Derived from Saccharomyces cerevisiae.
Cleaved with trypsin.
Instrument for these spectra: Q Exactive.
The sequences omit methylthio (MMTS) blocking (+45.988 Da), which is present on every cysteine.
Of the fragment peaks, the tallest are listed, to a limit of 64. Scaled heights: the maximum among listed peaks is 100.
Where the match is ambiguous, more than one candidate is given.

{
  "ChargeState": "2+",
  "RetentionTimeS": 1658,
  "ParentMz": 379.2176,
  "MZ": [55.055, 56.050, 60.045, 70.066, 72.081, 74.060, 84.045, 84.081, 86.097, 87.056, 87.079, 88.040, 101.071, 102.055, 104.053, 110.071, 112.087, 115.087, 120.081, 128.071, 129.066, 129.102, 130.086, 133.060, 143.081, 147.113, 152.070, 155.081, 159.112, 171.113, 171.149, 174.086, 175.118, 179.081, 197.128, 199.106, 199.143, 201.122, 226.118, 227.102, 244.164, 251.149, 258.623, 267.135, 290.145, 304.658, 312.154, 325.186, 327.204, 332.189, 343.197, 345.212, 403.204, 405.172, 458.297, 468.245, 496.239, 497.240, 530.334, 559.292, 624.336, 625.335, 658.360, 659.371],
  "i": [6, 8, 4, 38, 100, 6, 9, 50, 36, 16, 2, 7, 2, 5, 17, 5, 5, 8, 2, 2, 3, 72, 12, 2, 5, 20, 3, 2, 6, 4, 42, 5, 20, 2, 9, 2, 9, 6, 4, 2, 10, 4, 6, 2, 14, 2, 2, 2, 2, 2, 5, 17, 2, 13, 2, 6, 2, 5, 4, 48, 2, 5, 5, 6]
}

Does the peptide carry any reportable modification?
No.

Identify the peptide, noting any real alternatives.
VVGVNNR
Certainty: high, 90%
Lower-ranked matches: -

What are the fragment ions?
72.081 V immonium, 559.292 y5+, 171.149 a2+, 175.118 y1+, 87.056 N immonium, 199.143 b2+, 658.360 y6+, 112.087 R-NH3 immonium, 403.204 y3+

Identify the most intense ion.
The peak at m/z 72.081 is V immonium: the immonium ion of valine.

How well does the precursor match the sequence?
Against the calculated m/z of 379.2194, the error is -4.7 ppm.

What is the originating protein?
Multifunctional tryptophan biosynthesis protein (TRP3, P00937), residues 409 to 415.

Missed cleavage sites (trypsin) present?
Count: 0.